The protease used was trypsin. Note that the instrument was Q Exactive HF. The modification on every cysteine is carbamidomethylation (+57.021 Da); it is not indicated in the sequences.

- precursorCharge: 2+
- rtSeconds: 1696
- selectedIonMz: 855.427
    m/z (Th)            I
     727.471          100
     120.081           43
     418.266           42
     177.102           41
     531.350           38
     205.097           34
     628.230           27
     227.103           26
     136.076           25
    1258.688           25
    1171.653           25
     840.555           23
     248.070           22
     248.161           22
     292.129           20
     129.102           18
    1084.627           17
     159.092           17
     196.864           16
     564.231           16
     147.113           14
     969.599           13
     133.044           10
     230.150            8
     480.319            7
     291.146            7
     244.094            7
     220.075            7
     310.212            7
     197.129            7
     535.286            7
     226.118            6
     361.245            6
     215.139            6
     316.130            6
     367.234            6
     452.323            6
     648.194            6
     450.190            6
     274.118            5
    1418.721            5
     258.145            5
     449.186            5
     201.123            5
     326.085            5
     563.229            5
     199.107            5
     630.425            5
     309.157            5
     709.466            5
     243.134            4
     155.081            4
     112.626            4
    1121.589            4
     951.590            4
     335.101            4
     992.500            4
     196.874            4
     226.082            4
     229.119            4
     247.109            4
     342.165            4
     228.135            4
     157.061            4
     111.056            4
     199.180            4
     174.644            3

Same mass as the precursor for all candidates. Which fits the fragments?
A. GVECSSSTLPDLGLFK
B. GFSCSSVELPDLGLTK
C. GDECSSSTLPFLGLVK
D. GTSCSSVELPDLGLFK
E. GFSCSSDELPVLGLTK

Option E: GFSCSSDELPVLGLTK. Count of matched b and y ions: 1 for A, 11 for B, 1 for C, 1 for D and 15 for E.

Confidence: 99%
Ion assignments:
y1	147.11
y2	248.16
y3	361.25
y4	418.27
y5	531.35
y6	630.43
y7	727.47
y8	840.56
y9	969.60
y10	1084.63
y11	1171.65
y12	1258.69
y13	1418.72
b2	205.10
b3	292.13
y1-H2O	129.10
y2-H2O	230.15
y7-H2O	709.47
y9-H2O	951.59
b3-H2O	274.12
a2	177.10
PV internal	197.13
LT internal	215.14
SC-CO internal	220.08
EL internal	243.13
SC internal	248.07
LPV internal	310.21
SCS internal	335.10
PVLG internal	367.23
PVLGL internal	480.32
Imm-F	120.08
Imm-C(cam)	133.04